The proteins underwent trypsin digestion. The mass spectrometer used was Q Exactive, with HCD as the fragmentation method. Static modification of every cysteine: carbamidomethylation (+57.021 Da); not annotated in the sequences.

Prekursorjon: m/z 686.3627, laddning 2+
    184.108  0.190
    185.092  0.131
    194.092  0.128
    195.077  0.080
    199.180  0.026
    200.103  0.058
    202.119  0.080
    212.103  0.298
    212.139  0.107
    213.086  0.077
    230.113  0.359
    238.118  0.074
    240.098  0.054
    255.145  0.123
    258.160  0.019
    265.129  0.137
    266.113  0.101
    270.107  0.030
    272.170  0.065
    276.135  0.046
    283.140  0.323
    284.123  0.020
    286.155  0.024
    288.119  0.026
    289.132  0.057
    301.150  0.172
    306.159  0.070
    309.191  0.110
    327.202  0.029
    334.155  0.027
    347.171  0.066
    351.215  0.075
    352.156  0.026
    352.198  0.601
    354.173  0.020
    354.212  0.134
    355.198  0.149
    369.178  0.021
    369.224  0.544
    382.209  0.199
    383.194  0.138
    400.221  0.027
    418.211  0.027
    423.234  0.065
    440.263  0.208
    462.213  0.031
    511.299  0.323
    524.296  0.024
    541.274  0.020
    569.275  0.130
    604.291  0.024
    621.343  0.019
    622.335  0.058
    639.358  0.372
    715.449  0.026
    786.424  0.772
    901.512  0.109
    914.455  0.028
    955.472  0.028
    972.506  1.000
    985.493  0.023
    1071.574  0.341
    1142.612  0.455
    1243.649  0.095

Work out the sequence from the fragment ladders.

With m/z 686.3627 and charge 2+, the precursor has a neutral mass of 1370.711 Da.

Beginning at water plus a proton (19.018), read the y ions from the C-terminus:
y2 272.170: +253.152 = possibly P + R
y3 369.224: +97.054 = P
y4 440.263: +71.039 = A
y5 511.299: +71.036 = A
y6 639.358: +128.059 = Q
y7 786.424: +147.066 = F
y8 972.506: +186.082 = W
y9 1071.574: +99.068 = V
y10 1142.612: +71.038 = A
y11 1243.649: +101.037 = T
Going from the last y ion to the whole peptide (MH+): 128.07 = Q

With a proton (1.007) as the starting point, the b ladder from the N-terminus reads:
b2 230.113: +229.106 = possibly Q + T
b3 301.150: +71.037 = A
b4 400.221: +99.071 = V

From these steps alone: QTAVWFQAAP(253.152 Da).

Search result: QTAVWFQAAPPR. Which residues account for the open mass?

Gap 253.152 -> PR (253.154)
Whole peptide: calculated 1370.710 Da, measured 1370.711.

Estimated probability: 99%
Fragment ions:
* 972.51 = y8
* 786.42 = y7
* 352.20 = y3-NH3
* 369.22 = y3
* 1142.61 = y10
* 639.36 = y6
* 230.11 = b2
* 1071.57 = y9
* 283.14 = b3-H2O
* 511.30 = y5
* 212.10 = b2-H2O
* 440.26 = y4
* 382.21 = b4-H2O
* 301.15 = b3
* 383.19 = b4-NH3
* 569.28 = b5-NH3
* 255.15 = y2-NH3
* 1243.65 = y11
* 202.12 = a2
* 213.09 = b2-NH3
* 351.22 = y3-H2O
* 306.16 = int WF-CO
* 347.17 = int FQA
* 272.17 = y2
* 423.23 = y4-NH3
* 622.34 = y11 2+
* 200.10 = int QA
* 276.14 = int FQ
* 462.21 = int WFQ
* 955.47 = y8-NH3
* 914.46 = b8-H2O
* 418.21 = int FQAA
* 334.16 = int WF
* 400.22 = b4
* 286.16 = int VW
* 985.49 = b9-H2O
* 284.12 = b3-NH3
* 258.16 = int VW-CO